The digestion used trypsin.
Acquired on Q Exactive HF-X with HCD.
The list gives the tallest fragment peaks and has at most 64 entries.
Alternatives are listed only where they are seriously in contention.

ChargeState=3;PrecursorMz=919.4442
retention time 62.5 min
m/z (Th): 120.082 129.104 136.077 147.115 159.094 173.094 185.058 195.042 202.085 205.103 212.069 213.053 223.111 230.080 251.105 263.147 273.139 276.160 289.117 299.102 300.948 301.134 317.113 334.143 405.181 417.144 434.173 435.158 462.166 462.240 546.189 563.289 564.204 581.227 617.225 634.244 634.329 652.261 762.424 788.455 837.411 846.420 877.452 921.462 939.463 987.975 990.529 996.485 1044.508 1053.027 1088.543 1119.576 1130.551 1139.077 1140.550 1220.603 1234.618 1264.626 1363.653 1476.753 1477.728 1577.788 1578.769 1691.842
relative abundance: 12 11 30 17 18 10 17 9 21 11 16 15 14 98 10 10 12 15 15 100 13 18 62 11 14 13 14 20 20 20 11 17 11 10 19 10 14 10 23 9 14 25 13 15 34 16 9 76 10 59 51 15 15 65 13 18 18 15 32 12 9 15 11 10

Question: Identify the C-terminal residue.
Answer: The residue is lysine (K).

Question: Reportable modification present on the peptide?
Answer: No.

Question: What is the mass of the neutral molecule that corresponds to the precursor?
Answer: Using (m/z − 1.00728) × 3, the mass is 2755.311 Da.

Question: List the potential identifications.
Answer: {"DNSYTAINWNTIEDELDKATWEK": "firm, 99%"}

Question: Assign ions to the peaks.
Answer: 299.102 b3-H2O | 230.080 b2 | 996.485 y16++ | 1139.077 y19++ | 317.113 b3 | 1053.027 y17++ | 1088.543 y18++ | 939.463 y15++ | 1363.653 y11 | 136.077 imm Y | 846.420 y14++ | 762.424 y6 | 202.085 a2 | 462.240 y3 | 462.166 b4-H2O | 159.094 imm W | 1220.603 y20++ | 1234.618 y10 | 301.134 internal NW | 147.115 y1 | 563.289 y4 | 987.975 y16-NH3++ | 212.069 b2-H2O | 289.117 a3 | 1119.576 y9 | 1130.551 y19-NH3++ | 1577.788 y13 | 213.053 b2-NH3 | 276.160 y2 | 223.111 y3-NH3++ | 837.411 y14-H2O++ | 634.329 y5 | 877.452 y7 | 1476.753 y12 | 273.139 y4-H2O++ | 564.204 b5-NH3 | 129.104 y1-H2O | 581.227 b5 | 251.105 internal SY | 652.261 b6 | 1691.842 y14 | 173.094 internal TA | 1044.508 y17-NH3++ | 990.529 y8

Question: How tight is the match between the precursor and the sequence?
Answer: +17.9 ppm, based on a calculated m/z of 919.4277.

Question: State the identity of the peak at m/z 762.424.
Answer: m/z 762.424: y6, the last 6 residues (KATWEK), charge 1+.

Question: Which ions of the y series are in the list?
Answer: y1, y2, y3, y4, y5, y6, y7, y8, y9, y10, y11, y12, y13, y14, y15, y16, y17, y18, y19 and y20.

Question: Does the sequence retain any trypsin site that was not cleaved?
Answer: 1 left uncut: after K18.